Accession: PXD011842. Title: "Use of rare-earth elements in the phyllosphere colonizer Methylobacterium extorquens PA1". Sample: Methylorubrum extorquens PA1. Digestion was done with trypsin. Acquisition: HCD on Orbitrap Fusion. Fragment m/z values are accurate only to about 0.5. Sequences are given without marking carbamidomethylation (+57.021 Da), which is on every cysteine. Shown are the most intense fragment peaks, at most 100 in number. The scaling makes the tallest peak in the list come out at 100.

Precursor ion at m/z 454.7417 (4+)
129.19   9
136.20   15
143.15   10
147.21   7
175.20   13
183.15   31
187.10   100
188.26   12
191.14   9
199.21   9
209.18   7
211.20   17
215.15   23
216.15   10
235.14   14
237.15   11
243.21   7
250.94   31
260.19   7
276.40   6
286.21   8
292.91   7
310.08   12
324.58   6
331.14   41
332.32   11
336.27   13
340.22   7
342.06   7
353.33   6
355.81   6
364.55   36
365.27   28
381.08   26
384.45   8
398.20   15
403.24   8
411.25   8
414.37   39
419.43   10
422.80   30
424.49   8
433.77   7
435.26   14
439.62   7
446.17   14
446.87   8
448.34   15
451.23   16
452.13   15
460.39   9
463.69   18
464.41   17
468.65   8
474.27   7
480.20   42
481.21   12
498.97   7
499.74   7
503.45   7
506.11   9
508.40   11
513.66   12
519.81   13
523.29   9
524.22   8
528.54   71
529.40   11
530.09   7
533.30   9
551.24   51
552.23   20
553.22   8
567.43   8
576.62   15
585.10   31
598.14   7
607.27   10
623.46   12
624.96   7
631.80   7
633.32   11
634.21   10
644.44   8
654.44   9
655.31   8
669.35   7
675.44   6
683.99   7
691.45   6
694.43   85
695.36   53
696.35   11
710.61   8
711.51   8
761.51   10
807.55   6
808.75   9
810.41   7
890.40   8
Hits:
1. HGDAVAPLEVVGPAGDRR 99%
Modified residues: none | Theoretical neutral mass: 1814.9387 Da | Error: -0.6 ppm | Matched intensity: 32% | Cleavages seen: 12 of 17 | Protein match: DNA gyrase subunit B (gyrB, A0A2N9ARK0) | Protein positions: 155-172 | Taxon: Methylorubrum extorquens | Observed mass: 1814.938 Da | Order taken from the database: H1-D3, V11-G12, P13-G15
Marked peaks: y1 at 175.20; b4++ at 191.14; b3 at 310.08; y2 at 331.14; y6++ at 336.27; b4 at 381.08; y8++ at 414.37; y12+++ at 422.80; y3 at 446.17; y9++ at 463.69; b5 at 480.20; b5 M+1 at 481.21; y10++ at 528.54; b6-H2O at 533.30; b6 at 551.24; b6 M+1 at 552.23; y11++ at 585.10; y12++ at 633.32; b8 at 761.51; y8-NH3 at 810.41; b9 at 890.40